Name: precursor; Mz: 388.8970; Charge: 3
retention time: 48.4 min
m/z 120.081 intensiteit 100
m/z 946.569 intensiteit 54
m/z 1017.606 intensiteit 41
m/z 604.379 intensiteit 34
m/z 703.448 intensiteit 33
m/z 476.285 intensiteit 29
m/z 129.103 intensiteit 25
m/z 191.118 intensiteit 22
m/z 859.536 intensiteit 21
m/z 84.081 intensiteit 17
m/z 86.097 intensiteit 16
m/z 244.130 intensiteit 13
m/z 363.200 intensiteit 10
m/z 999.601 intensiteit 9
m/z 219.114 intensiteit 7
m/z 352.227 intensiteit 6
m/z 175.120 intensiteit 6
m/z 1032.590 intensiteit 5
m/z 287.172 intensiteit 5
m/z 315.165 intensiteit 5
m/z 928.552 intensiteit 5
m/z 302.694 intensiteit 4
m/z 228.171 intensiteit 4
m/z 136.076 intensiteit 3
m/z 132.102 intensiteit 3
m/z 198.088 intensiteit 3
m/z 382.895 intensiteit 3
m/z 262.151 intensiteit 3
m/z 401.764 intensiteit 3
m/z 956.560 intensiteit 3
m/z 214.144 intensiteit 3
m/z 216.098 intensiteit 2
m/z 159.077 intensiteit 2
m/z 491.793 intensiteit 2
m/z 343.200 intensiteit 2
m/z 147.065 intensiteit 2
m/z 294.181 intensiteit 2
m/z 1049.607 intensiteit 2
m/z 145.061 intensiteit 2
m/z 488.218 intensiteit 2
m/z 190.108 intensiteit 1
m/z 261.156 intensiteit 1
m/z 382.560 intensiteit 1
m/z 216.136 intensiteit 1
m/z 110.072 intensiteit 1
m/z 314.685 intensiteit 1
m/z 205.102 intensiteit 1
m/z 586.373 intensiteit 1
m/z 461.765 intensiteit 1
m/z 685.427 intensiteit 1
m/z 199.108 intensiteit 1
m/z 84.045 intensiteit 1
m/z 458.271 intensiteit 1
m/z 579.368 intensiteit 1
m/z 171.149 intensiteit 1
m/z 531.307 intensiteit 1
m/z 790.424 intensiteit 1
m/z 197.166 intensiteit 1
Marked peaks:
* 84.081 = immonium K-NH3
* 86.097 = immonium L/I
* 120.081 = immonium F
* 145.061 = internal-SG
* 159.077 = internal-AS
* 175.120 = y1
* 191.118 = a2
* 198.088 = internal-ASG-H2O
* 216.098 = internal-ASG
* 219.114 = b2
* 228.171 = internal-VK
* 244.130 = internal-SGV
* 262.151 = y2
* 294.181 = y5-NH3++
* 302.694 = y5++
* 315.165 = internal-ASGV
* 343.200 = internal-SGVV
* 352.227 = y6++
* 363.200 = y3
* 382.895 = precursor-H2O+++
* 401.764 = y7++
* 458.271 = y4-H2O
* 476.285 = y4
* 586.373 = y5-H2O
* 604.379 = y5
* 703.448 = y6
* 859.536 = y8
* 928.552 = y9-H2O
* 946.569 = y9
* 999.601 = y10-H2O
* 1017.606 = y10
Leading candidate: FASGVVKLTSR
Certainty: near certain
Other candidates: none
Modifications: none
Formula: C52H89N15O15
Error: +2.5 ppm
Bonds covered: 10 of 10
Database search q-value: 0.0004
Protein match: Lipase maturation factor 2 (LMF2, Q9BU23)
Position in protein: 180-190
Organism: Homo sapiens
Precursor neutral mass: 1163.669 Da
Order not fixed by the main ion series: none

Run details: Organism: Homo sapiens. Experimental condition: extract: MHC class I immunoprecipitated peptides. Digestion protocol: none (no protease). Which instrument? orbitrap.